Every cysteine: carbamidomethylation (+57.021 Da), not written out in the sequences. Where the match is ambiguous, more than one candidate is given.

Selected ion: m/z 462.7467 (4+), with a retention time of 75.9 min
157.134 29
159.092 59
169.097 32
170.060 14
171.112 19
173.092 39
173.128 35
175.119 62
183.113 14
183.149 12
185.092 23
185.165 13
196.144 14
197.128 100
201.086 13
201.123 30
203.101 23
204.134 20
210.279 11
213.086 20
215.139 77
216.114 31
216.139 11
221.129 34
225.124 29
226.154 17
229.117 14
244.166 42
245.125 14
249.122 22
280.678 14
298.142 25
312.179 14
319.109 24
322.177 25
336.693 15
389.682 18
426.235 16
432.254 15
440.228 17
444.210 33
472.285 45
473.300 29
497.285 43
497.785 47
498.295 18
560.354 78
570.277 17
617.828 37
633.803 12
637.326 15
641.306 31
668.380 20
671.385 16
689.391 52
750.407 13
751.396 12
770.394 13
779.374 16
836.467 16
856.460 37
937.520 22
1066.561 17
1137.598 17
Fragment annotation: 560.354 = y5; 280.678 = y5++; 689.391 = y6 +E; 836.467 = y7 +F; 937.520 = y8 +T; 1066.561 = y9 +E; 1137.598 = y10 +A; 617.828 = y11++ +P; 671.385 = y6-H2O; 336.693 = y6-NH3++; 225.124 = b2-H2O; 215.139 = a2; 298.142 = PAE internal; 426.235 = KPAE internal; 159.092 = immonium W
Proposed sequence: ELGWKPAETFESGLRK
Conf.: fairly high
Modified residues: none
Explained intensity: 29%
Source protein: dTDP-glucose 4,6-dehydratase (rfbB, Q1LJR8)
Species: Cupriavidus metallidurans
Observed mass: 1846.958 Da
Stretches of unproven order: E1-K5, S12-K16

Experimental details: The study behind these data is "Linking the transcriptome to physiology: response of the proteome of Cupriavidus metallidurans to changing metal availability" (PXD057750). The biological source of the sample is Cupriavidus metallidurans CH34. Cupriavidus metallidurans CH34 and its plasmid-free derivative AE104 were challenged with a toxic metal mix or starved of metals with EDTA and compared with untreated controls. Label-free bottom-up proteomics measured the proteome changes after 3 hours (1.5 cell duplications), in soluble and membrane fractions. The sample was digested using trypsin. Fragmentation was carried out by HCD, with Orbitrap Exploris 480 as the instrument.